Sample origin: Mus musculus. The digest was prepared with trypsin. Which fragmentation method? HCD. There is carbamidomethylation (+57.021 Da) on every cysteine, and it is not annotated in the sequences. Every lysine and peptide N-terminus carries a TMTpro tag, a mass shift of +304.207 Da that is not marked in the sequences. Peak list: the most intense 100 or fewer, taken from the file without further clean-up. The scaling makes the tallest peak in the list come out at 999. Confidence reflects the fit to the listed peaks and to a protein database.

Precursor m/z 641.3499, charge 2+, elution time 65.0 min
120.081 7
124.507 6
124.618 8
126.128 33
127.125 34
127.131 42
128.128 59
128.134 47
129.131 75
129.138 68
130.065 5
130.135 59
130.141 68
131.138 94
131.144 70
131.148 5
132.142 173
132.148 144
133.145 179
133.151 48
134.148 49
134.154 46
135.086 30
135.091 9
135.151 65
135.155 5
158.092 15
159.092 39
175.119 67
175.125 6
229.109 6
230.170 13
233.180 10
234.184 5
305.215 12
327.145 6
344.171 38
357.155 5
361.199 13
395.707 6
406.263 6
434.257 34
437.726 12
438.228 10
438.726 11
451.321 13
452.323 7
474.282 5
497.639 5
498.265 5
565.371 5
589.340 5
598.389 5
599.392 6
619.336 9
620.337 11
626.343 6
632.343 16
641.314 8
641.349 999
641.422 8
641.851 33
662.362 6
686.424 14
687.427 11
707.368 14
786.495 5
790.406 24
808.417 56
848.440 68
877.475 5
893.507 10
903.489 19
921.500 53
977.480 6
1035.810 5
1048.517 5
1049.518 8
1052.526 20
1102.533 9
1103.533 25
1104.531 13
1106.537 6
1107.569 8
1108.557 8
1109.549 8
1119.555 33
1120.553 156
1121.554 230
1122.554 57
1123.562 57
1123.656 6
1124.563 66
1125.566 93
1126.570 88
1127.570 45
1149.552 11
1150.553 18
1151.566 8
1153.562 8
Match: EWSTIWR - firm, 99%
Formula: C54[13C]7H89N13[15N]2O15; Monoisotopic mass: 1280.6838 Da; Precursor error: +1.1 ppm; Explained intensity: 70%; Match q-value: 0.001; Species: Mus musculus; Measured neutral mass: 1280.685 Da; Residues the ladder does not order: none
Assigned peaks: reporter ion (126.13), reporter ion (127.13), reporter ion (127.13), reporter ion (128.13), reporter ion (128.13), reporter ion (129.13), reporter ion (129.14), reporter ion (130.14), reporter ion (130.14), reporter ion (131.14), reporter ion (131.14), reporter ion (131.15), reporter ion (132.14), reporter ion (132.15), reporter ion (133.15), reporter ion (133.15), reporter ion (134.15), reporter ion (134.15), reporter ion (135.15), reporter ion (135.16), y1-NH3+ (158.09), immonium W (159.09), y1+ (175.12), cleaved tag (305.22), y2-NH3+ (344.17), y2+ (361.20), a1+ (406.26), b1+ (434.26), y3+ (474.28), b2+ (620.34), precursor-H2O++ (632.34), precursor++ (641.35), precursor++ isotope (641.85), y5+ (662.36), b3+ (707.37), b4-H2O+ (790.41), b4+ (808.42), y6+ (848.44), a5+ (893.51), b5-H2O+ (903.49), b5+ (921.50)